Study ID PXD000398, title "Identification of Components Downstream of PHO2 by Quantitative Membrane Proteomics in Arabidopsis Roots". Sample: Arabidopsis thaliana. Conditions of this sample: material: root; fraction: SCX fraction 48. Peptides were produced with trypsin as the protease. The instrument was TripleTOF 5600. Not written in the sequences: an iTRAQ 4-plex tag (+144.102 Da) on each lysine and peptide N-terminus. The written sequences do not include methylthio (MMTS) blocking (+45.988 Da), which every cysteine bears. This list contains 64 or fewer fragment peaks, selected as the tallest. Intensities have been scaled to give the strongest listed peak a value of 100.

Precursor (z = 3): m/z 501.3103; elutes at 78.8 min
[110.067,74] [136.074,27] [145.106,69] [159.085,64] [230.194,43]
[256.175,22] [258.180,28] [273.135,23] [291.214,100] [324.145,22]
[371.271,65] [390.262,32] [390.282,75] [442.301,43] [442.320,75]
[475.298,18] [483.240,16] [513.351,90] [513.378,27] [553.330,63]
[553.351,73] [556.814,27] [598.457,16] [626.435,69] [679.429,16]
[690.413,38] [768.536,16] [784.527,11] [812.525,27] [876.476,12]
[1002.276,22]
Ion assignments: 136.074: Imm-Y, 230.194: a1, 291.214: y1, 324.145: internal WH, 371.271: b2, 390.282: y2, 442.320: b3, 475.298: b7++, 513.351: b4, 553.351: y3, 556.814: b8++, 626.435: b5, 690.413: y4, 812.525: b6, 876.476: y5
Assignment: IIAAIWHYVK
Probability correct: 99%
Bond coverage: 8 of 9 | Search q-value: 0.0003